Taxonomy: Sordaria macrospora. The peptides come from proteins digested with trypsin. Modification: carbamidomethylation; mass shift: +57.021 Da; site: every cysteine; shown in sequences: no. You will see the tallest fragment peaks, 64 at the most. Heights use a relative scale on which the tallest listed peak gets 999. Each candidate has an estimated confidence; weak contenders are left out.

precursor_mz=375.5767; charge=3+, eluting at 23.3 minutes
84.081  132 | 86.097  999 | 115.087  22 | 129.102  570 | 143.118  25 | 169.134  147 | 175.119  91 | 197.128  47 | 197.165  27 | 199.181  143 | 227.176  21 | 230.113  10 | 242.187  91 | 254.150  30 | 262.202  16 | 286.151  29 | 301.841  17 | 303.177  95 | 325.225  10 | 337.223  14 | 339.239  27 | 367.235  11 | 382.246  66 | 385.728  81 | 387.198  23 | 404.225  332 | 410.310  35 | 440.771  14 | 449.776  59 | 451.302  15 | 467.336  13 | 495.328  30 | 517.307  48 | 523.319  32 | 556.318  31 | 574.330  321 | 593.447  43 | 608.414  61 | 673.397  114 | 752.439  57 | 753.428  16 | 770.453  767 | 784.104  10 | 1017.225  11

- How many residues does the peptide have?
  The peptide has 10 residues.

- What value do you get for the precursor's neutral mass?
  M = (m/z − 1.00728) × 3 = 1123.708 Da.

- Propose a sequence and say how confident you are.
  ILKPVGLTQR - 99%

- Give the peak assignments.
  84.081 -> imm K-NH3, 86.097 -> imm L/I, 169.134 -> b3-H2O++, 175.119 -> y1, 197.128 -> int PV, 199.181 -> a2, 227.176 -> b2, 230.113 -> int TQ, 242.187 -> int LK, 254.150 -> int PVG, 286.151 -> y2-NH3, 303.177 -> y2, 325.225 -> int KPV, 339.239 -> int LKP, 367.235 -> int PVGL, 382.246 -> int KPVG, 385.728 -> y7++, 387.198 -> y3-NH3, 404.225 -> y3, 440.771 -> y8-H2O++, 449.776 -> y8++, 517.307 -> y4, 556.318 -> y5-H2O, 574.330 -> y5, 608.414 -> b6, 673.397 -> y6, 752.439 -> y7-H2O, 753.428 -> y7-NH3, 770.453 -> y7

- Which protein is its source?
  Uncharacterized protein (SMACR_08579, A0A8S8ZXX0), residues 346 to 355.

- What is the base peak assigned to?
  The peak at m/z 86.097 is the ion imm L/I, which here means the immonium ion of leucine or isoleucine.

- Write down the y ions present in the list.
  y1, y2, y3, y4, y5, y6, y7 and y8.